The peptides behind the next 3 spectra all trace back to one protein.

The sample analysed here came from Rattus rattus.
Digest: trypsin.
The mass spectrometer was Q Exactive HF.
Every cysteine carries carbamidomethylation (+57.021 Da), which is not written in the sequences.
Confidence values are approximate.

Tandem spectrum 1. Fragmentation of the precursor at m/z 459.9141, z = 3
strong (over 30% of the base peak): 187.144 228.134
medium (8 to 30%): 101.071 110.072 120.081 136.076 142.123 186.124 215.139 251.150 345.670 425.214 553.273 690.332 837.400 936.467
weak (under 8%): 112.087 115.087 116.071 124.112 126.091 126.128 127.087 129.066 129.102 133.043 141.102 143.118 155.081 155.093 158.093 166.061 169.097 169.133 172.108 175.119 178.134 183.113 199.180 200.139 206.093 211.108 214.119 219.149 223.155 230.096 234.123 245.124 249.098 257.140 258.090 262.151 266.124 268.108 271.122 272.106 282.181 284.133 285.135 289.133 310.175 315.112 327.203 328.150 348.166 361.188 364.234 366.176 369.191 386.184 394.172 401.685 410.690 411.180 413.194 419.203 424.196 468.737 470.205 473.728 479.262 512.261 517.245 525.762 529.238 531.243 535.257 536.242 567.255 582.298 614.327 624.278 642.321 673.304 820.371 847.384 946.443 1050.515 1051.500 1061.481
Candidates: {"TIINVFHQYSR": "99%"}
Ions assigned: 187.144 a2, 228.134 internal-IN, 110.072 Imm-H, 837.400 y6, 690.332 y5, 553.273 y4, 101.071 Imm-Q, 345.670 y5^2, 186.124 internal-NV-28, 136.076 Imm-Y, 425.214 y3, 936.467 y7, 215.139 b2, 120.081 Imm-F, 175.119 y1, 285.135 internal-FH, 1050.515 y8, 419.203 y6^2, 327.203 internal-INV, 214.119 internal-NV, 266.124 internal-HQ, 536.242 y4-17, 525.762 y8^2, 200.139 internal-IN-28, 413.194 internal-FHQ, 262.151 y2, 158.093 y1-17, 257.140 internal-FH-28, 245.124 y2-17, 468.737 y7^2, 673.304 y5-17, 582.298 y9^2, 820.371 y6-17, 535.257 y4-18, 517.245 y8-17^2, 361.188 internal-NVF, 512.261 internal-VFHQ, 410.690 y6-17^2, 112.087 Imm-R-17

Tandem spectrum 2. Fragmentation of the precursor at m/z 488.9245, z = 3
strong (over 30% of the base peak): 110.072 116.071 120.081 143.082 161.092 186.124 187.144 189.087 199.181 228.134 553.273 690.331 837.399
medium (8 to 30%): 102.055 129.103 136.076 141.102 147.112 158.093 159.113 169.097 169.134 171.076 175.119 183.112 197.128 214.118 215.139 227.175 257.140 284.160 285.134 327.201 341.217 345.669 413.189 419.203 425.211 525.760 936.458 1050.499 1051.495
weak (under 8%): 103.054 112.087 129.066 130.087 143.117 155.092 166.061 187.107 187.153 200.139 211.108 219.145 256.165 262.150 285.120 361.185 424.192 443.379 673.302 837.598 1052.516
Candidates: {"STIINVFHQYSR": "99%"}
Ions assigned: 110.072 Imm-H, 228.134 internal-IN, 690.331 y5, 837.399 y6, 161.092 a2, 186.124 internal-NV-28, 553.273 y4, 189.087 b2, 120.081 Imm-F, 199.181 internal-II-28, 187.144 internal-TI-28, 175.119 y1, 345.669 y5^2, 285.134 internal-FH, 936.458 y7, 419.203 y6^2, 284.160 b3-18, 171.076 b2-18, 214.118 internal-NV, 425.211 y3, 227.175 internal-II, 525.760 y8^2, 1051.495 y8+i, 327.201 internal-INV, 136.076 Imm-Y, 1050.499 y8, 158.093 y1-17, 257.140 internal-FH-28, 197.128 internal-TI-18, 215.139 internal-TI, 341.217 internal-IIN, 673.302 y5-17, 361.185 internal-NVF, 112.087 Imm-R-17, 262.150 y2, 200.139 internal-IN-28

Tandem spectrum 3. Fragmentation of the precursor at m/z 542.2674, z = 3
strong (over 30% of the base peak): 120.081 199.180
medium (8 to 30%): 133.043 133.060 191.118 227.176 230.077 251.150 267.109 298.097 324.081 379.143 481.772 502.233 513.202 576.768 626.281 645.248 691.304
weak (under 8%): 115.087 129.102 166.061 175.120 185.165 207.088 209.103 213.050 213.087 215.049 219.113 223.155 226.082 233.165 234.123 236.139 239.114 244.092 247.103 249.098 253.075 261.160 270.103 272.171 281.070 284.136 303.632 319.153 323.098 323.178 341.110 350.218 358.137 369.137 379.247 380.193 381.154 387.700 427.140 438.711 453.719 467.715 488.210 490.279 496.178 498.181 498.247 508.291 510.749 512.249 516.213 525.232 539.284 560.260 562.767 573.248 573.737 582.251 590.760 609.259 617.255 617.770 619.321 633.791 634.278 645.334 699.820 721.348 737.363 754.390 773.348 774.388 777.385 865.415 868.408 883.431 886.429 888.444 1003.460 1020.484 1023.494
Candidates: {"LIFACHEKLHENN": "99%"}
Ions assigned: 199.180 a2, 120.081 Imm-F, 133.043 Imm-C(cam), 267.109 internal-HE, 191.118 internal-FA-28, 133.060 y1, 513.202 y4, 298.097 internal-CH, 227.176 b2, 251.150 internal-LH, 626.281 y5, 691.304 y11-17^2, 379.143 internal-FAC, 502.233 y8-17^2, 230.077 y2-17, 496.178 y4-17, 590.760 y9^2, 233.165 internal-IF-28, 510.749 y8^2, 883.431 y7, 219.113 internal-FA, 261.160 internal-IF, 427.140 internal-CHE, 247.103 y2, 1020.484 y8, 249.098 internal-HE-18, 270.103 internal-CH-28, 239.114 internal-HE-28, 617.770 y10-17^2, 582.251 y9-17^2, 699.820 y11^2, 380.193 internal-LHE, 244.092 internal-EN, 226.082 internal-EN-18, 1003.460 y8-17, 358.137 y3-18, 754.390 y6, 379.247 internal-KLH, 737.363 y6-17, 609.259 y5-17, 381.154 internal-HEN, 865.415 y7-18, 223.155 internal-LH-28

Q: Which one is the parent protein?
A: Protein S100-A9 (S100a9, P50116, Rattus norvegicus).

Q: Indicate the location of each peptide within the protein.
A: STIINVFHQYSR (14-25), TIINVFHQYSR (15-25), LIFACHEKLHENN (87-99).

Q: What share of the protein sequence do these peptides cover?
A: That is 25 of 113 residues, so 22%.